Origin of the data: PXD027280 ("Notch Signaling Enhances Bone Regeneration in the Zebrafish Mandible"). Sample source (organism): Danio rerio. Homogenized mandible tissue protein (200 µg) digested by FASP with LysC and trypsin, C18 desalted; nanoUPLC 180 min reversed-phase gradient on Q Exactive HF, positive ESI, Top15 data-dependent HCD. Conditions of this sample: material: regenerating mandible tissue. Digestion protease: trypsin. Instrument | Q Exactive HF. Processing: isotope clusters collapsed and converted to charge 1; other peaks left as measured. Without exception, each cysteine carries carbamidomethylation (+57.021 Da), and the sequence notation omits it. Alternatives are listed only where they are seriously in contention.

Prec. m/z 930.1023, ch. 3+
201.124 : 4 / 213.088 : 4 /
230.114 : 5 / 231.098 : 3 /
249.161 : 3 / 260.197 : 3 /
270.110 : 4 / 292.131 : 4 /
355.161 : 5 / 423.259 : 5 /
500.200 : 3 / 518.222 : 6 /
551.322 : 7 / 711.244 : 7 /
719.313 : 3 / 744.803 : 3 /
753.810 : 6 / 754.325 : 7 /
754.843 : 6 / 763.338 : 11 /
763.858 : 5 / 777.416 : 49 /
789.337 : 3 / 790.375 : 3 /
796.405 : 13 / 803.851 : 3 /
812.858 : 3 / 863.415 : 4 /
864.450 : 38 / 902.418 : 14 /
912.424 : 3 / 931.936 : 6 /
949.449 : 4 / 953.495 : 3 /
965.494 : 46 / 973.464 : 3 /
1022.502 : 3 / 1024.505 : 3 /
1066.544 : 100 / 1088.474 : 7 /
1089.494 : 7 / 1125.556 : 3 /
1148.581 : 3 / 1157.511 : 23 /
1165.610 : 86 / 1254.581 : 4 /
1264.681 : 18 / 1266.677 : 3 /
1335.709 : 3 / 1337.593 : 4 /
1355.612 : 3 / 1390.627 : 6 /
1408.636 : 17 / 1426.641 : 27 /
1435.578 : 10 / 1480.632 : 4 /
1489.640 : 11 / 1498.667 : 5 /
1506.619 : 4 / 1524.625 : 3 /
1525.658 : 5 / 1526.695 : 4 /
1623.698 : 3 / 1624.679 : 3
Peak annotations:
mz,ion
260.197,y2
1165.610,y11
1264.681,y12
912.424,b9
1524.625,b14
1623.698,b15
1148.581,y11-NH3
973.464,y18-H2O++
1506.619,b14-H2O
753.810,b14-H2O++
Candidates, best first:
#1 SGPNPERSSFCMSSVKGACGFTPSLK	about even, 60%
Observed mass: 2787.285 Da